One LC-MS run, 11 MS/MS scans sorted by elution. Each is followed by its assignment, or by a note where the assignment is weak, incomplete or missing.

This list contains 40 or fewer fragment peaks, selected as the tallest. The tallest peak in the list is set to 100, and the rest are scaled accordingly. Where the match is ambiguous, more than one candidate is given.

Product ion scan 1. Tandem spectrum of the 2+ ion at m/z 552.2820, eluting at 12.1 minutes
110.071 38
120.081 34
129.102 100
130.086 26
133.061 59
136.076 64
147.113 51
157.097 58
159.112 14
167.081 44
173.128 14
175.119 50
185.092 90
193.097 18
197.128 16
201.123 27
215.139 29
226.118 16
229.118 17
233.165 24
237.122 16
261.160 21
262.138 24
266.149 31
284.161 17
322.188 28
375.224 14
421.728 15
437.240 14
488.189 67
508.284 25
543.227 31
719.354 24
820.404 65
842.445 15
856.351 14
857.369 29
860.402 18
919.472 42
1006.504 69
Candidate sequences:
1. PSVTTNEIDK	firm
Ion assignments:
110.071 38 ?
120.081 34 ?
129.102 100 y1-H2O
130.086 26 y1-NH3
133.061 59 ?
136.076 64 ?
147.113 51 y1
157.097 58 a2
159.112 14 ?
167.081 44 b2-H2O
173.128 14 int. VT-CO
175.119 50 ?
185.092 90 b2
193.097 18 ?
197.128 16 ?
201.123 27 int. VT
215.139 29 ?
226.118 16 ?
229.118 17 int. ID
233.165 24 ?
237.122 16 ?
261.160 21 ?
262.138 24 y2
266.149 31 b3-H2O
284.161 17 b3
322.188 28 ?
375.224 14 y3
421.728 15 ?
437.240 14 ?
488.189 67 ?
508.284 25 ?
543.227 31 ?
719.354 24 y6
820.404 65 y7
842.445 15 ?
856.351 14 ?
857.369 29 ?
860.402 18 ?
919.472 42 y8
1006.504 69 y9

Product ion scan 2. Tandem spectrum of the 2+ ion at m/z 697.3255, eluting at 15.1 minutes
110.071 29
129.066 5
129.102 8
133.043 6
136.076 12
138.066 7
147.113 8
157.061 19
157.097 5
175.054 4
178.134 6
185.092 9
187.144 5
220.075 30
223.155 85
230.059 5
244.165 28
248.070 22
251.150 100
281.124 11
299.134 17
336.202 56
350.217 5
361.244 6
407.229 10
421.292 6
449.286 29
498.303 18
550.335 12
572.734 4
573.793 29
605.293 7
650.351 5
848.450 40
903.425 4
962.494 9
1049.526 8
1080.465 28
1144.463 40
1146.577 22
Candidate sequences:
1. C(cam)SPSNPTGSVYPK	firm
Ion assignments:
110.071 29 ?
129.066 5 ?
129.102 8 y1-H2O
133.043 6 a1
136.076 12 immonium Y
138.066 7 ?
147.113 8 y1
157.061 19 ?
157.097 5 ?
175.054 4 ?
178.134 6 ?
185.092 9 ?
187.144 5 ?
220.075 30 a2
223.155 85 ?
230.059 5 b2-H2O
244.165 28 y2
248.070 22 b2
251.150 100 ?
281.124 11 int. PSN-H2O
299.134 17 int. PSN
336.202 56 ?
350.217 5 ?
361.244 6 ?
407.229 10 y3
421.292 6 ?
449.286 29 ?
498.303 18 ?
550.335 12 ?
572.734 4 ?
573.793 29 y11++
605.293 7 int. PTGSVY
650.351 5 y6
848.450 40 y8
903.425 4 ?
962.494 9 y9
1049.526 8 y10
1080.465 28 ?
1144.463 40 ?
1146.577 22 y11

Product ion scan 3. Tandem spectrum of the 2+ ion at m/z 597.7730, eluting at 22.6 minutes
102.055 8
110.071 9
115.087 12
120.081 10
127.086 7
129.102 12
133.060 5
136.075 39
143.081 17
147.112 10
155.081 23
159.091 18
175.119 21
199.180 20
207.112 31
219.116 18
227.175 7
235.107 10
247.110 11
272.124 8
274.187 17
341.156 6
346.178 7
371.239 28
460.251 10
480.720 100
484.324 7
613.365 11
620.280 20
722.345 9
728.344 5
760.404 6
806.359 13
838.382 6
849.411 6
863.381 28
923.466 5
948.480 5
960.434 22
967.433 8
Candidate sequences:
1. YAPGWC(cam)GEVR	firm
Ion assignments:
102.055 8 immonium E
110.071 9 ?
115.087 12 ?
120.081 10 ?
127.086 7 int. PG-CO
129.102 12 ?
133.060 5 ?
136.075 39 immonium Y
143.081 17 ?
147.112 10 ?
155.081 23 int. PG
159.091 18 immonium W
175.119 21 y1
199.180 20 ?
207.112 31 a2
219.116 18 ?
227.175 7 ?
235.107 10 b2
247.110 11 ?
272.124 8 ?
274.187 17 y2
341.156 6 ?
346.178 7 ?
371.239 28 ?
460.251 10 y4
480.720 100 y8++
484.324 7 ?
613.365 11 ?
620.280 20 y5
722.345 9 ?
728.344 5 ?
760.404 6 ?
806.359 13 y6
838.382 6 ?
849.411 6 ?
863.381 28 y7
923.466 5 ?
948.480 5 ?
960.434 22 y8
967.433 8 ?

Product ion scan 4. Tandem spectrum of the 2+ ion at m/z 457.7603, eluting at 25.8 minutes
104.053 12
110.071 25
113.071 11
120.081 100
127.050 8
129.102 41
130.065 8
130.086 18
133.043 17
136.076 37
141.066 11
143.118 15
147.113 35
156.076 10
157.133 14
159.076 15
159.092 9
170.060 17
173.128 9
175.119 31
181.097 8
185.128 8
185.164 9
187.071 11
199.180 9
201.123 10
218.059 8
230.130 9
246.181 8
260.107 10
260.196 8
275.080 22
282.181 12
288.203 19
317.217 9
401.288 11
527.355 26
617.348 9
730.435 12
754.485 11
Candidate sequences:
1. C(cam)GGLPLAVK	firm
Ion assignments:
104.053 12 ?
110.071 25 ?
113.071 11 ?
120.081 100 ?
127.050 8 ?
129.102 41 y1-H2O
130.065 8 ?
130.086 18 y1-NH3
133.043 17 a1
136.076 37 ?
141.066 11 ?
143.118 15 ?
147.113 35 y1
156.076 10 ?
157.133 14 ?
159.076 15 ?
159.092 9 ?
170.060 17 ?
173.128 9 ?
175.119 31 ?
181.097 8 ?
185.128 8 ?
185.164 9 ?
187.071 11 ?
199.180 9 ?
201.123 10 ?
218.059 8 b2
230.130 9 ?
246.181 8 y2
260.107 10 ?
260.196 8 ?
275.080 22 b3
282.181 12 int. PLA
288.203 19 ?
317.217 9 y3
401.288 11 ?
527.355 26 y5
617.348 9 ?
730.435 12 ?
754.485 11 y8

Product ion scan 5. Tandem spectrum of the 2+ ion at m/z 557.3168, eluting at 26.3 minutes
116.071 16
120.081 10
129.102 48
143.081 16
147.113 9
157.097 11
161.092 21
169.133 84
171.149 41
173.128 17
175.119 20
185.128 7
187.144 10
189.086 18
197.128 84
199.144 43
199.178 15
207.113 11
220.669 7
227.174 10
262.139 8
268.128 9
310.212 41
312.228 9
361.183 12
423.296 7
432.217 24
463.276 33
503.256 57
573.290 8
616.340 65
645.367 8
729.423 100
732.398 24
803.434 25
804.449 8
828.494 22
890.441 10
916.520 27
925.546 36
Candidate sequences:
1. STPVLLAAGER	firm
Ion assignments:
116.071 16 ?
120.081 10 ?
129.102 48 ?
143.081 16 int. AA
147.113 9 ?
157.097 11 ?
161.092 21 a2
169.133 84 int. PV-CO
171.149 41 ?
173.128 17 ?
175.119 20 y1
185.128 7 int. LA
187.144 10 ?
189.086 18 b2
197.128 84 int. PV
199.144 43 ?
199.178 15 int. LL-CO
207.113 11 ?
220.669 7 ?
227.174 10 int. LL
262.139 8 ?
268.128 9 b3-H2O
310.212 41 int. PVL
312.228 9 ?
361.183 12 y3
423.296 7 int. PVLL
432.217 24 y4
463.276 33 y9++
503.256 57 y5
573.290 8 ?
616.340 65 y6
645.367 8 ?
729.423 100 y7
732.398 24 ?
803.434 25 ?
804.449 8 ?
828.494 22 y8
890.441 10 ?
916.520 27 ?
925.546 36 y9

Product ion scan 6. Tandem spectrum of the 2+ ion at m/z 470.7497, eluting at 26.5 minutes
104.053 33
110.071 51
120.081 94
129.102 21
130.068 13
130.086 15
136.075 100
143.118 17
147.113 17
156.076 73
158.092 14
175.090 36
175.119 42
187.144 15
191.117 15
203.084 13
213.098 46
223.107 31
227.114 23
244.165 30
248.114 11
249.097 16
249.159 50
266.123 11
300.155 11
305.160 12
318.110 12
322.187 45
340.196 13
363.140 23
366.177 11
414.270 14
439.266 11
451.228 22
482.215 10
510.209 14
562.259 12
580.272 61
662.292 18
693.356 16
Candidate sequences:
1. MADALVIAH	firm
Ion assignments:
104.053 33 immonium M
110.071 51 immonium H
120.081 94 ?
129.102 21 ?
130.068 13 ?
130.086 15 ?
136.075 100 ?
143.118 17 ?
147.113 17 ?
156.076 73 y1
158.092 14 ?
175.090 36 a2
175.119 42 ?
187.144 15 ?
191.117 15 ?
203.084 13 b2
213.098 46 ?
223.107 31 ?
227.114 23 y2
244.165 30 ?
248.114 11 ?
249.097 16 ?
249.159 50 ?
266.123 11 ?
300.155 11 int. DAL
305.160 12 ?
318.110 12 b3
322.187 45 y3-H2O
340.196 13 y3
363.140 23 ?
366.177 11 ?
414.270 14 ?
439.266 11 y4
451.228 22 ?
482.215 10 ?
510.209 14 ?
562.259 12 ?
580.272 61 ?
662.292 18 ?
693.356 16 ?

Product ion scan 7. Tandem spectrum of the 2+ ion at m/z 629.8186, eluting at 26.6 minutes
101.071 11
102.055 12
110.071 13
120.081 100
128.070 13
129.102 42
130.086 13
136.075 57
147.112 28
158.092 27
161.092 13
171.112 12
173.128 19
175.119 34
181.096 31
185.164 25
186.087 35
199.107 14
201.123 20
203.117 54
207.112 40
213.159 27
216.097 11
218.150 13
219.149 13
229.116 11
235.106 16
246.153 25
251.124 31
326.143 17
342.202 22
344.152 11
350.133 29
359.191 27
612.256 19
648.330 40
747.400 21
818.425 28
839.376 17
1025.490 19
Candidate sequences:
1. NASAVTELNPTAA	fair
Ion assignments:
101.071 11 ?
102.055 12 immonium E
110.071 13 ?
120.081 100 ?
128.070 13 ?
129.102 42 ?
130.086 13 ?
136.075 57 ?
147.112 28 ?
158.092 27 a2
161.092 13 y2
171.112 12 ?
173.128 19 ?
175.119 34 ?
181.096 31 ?
185.164 25 ?
186.087 35 b2
199.107 14 ?
201.123 20 ?
203.117 54 ?
207.112 40 ?
213.159 27 ?
216.097 11 ?
218.150 13 ?
219.149 13 ?
229.116 11 ?
235.106 16 ?
246.153 25 ?
251.124 31 ?
326.143 17 b4-H2O
342.202 22 ?
344.152 11 b4
350.133 29 ?
359.191 27 y4
612.256 19 ?
648.330 40 ?
747.400 21 ?
818.425 28 ?
839.376 17 ?
1025.490 19 ?

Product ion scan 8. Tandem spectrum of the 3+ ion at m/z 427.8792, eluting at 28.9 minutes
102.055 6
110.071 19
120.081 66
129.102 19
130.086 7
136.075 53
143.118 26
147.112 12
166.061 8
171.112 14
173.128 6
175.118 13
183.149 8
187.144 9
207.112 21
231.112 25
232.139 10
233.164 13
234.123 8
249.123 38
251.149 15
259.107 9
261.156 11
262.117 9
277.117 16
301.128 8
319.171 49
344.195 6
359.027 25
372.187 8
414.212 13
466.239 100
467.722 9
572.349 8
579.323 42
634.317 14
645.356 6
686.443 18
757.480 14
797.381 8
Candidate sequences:
1. AYIHYPFENK	good
Ion assignments:
102.055 6 immonium E
110.071 19 immonium H
120.081 66 immonium F
129.102 19 y1-H2O
130.086 7 y1-NH3
136.075 53 immonium Y
143.118 26 ?
147.112 12 y1
166.061 8 ?
171.112 14 ?
173.128 6 ?
175.118 13 ?
183.149 8 ?
187.144 9 ?
207.112 21 a2
231.112 25 ?
232.139 10 ?
233.164 13 ?
234.123 8 b4-H2O++
249.123 38 ?
251.149 15 ?
259.107 9 ?
261.156 11 y2
262.117 9 ?
277.117 16 ?
301.128 8 ?
319.171 49 ?
344.195 6 ?
359.027 25 ?
372.187 8 y3-H2O
414.212 13 int. YIH
466.239 100 ?
467.722 9 y7++
572.349 8 ?
579.323 42 ?
634.317 14 y5
645.356 6 ?
686.443 18 ?
757.480 14 ?
797.381 8 y6

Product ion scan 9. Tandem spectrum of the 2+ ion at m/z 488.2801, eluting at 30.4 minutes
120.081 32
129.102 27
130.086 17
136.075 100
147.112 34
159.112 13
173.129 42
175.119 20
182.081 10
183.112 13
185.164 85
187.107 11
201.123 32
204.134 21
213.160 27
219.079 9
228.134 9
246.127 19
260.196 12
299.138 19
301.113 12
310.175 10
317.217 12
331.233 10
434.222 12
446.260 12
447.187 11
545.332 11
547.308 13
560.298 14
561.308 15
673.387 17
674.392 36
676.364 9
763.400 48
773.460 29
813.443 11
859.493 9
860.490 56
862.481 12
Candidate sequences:
1. LVSMVELGK	firm
Ion assignments:
120.081 32 ?
129.102 27 y1-H2O
130.086 17 y1-NH3
136.075 100 ?
147.112 34 y1
159.112 13 ?
173.129 42 ?
175.119 20 ?
182.081 10 ?
183.112 13 ?
185.164 85 a2
187.107 11 y2-NH3
201.123 32 ?
204.134 21 y2
213.160 27 b2
219.079 9 ?
228.134 9 ?
246.127 19 ?
260.196 12 ?
299.138 19 ?
301.113 12 ?
310.175 10 ?
317.217 12 y3
331.233 10 ?
434.222 12 ?
446.260 12 y4
447.187 11 int. SMVE
545.332 11 y5
547.308 13 ?
560.298 14 ?
561.308 15 ?
673.387 17 ?
674.392 36 ?
676.364 9 y6
763.400 48 y7
773.460 29 ?
813.443 11 ?
859.493 9 ?
860.490 56 ?
862.481 12 ?

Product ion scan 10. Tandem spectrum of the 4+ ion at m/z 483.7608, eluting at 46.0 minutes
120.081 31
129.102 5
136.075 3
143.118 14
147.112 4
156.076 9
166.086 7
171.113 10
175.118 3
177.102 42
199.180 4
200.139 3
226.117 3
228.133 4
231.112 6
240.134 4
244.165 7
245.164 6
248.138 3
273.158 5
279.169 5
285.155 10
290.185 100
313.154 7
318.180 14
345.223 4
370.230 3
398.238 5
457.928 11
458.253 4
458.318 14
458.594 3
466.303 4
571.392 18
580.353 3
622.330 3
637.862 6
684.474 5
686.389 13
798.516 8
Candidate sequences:
1. DGIQFPDVVH(cam)ALKPNPK	speculative
Ion assignments:
120.081 31 immonium F
129.102 5 y1-H2O
136.075 3 ?
143.118 14 ?
147.112 4 y1
156.076 9 ?
166.086 7 ?
171.113 10 ?
175.118 3 ?
177.102 42 ?
199.180 4 ?
200.139 3 ?
226.117 3 ?
228.133 4 y4++
231.112 6 ?
240.134 4 ?
244.165 7 y2
245.164 6 ?
248.138 3 ?
273.158 5 ?
279.169 5 ?
285.155 10 ?
290.185 100 ?
313.154 7 ?
318.180 14 ?
345.223 4 ?
370.230 3 ?
398.238 5 ?
457.928 11 y12+++
458.253 4 ?
458.318 14 ?
458.594 3 ?
466.303 4 ?
571.392 18 ?
580.353 3 y10++
622.330 3 ?
637.862 6 y11++
684.474 5 ?
686.389 13 y12++
798.516 8 ?

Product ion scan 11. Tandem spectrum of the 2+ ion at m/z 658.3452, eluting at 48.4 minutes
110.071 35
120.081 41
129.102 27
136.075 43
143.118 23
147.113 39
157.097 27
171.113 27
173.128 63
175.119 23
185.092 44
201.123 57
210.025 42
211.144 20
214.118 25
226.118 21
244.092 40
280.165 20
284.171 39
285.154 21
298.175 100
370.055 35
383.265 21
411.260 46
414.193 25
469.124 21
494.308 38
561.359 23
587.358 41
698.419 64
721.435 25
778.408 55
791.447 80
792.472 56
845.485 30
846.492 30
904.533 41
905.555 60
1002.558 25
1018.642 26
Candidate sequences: not identified

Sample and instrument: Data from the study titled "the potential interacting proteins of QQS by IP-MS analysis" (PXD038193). The sample derives from Arabidopsis thaliana. Sample details: material: anthers; time: flower stage 12-15; genotype: QQS overexpression (35S:QQS-Flag); extract: anti-FLAG immunoprecipitation. The proteins underwent trypsin digestion. MS2 spectra: HCD, acquired on LTQ.